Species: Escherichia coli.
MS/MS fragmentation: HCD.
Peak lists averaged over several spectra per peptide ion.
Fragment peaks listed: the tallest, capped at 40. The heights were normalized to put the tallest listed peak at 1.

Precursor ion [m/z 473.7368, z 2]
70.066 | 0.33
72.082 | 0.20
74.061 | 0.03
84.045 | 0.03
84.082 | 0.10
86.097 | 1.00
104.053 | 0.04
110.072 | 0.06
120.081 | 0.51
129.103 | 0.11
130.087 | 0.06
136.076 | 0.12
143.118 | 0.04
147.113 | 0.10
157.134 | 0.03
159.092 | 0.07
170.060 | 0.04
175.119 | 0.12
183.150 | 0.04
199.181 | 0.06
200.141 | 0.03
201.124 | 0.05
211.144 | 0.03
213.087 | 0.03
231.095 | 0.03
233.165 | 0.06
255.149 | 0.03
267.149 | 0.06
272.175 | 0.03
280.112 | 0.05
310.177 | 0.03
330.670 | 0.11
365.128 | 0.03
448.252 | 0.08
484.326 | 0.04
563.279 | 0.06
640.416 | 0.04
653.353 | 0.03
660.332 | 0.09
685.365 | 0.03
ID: (ac)-MLPDSSVR
Conf.: very strong
Elemental formula: C39H67N11O14S
Calculated mass: 945.4590 Da
Matched intensity: 53%
Source protein: Dual-specificity RNA pseudouridine synthase RluF (rluF, P32684)
Protein's organism: Escherichia coli
Order taken from the database: M1-L2, S5-V7
Labelled peaks: 70.07 (P immonium) | 72.08 (V immonium) | 86.10 (L/I immonium) | 104.05 (M immonium) | 175.12 (y1) | 183.15 (internal LP-28) | 211.14 (internal LP) | 213.09 (internal PD) | 330.67 (y6(2+)) | 448.25 (y4) | 563.28 (y5) | 660.33 (y6)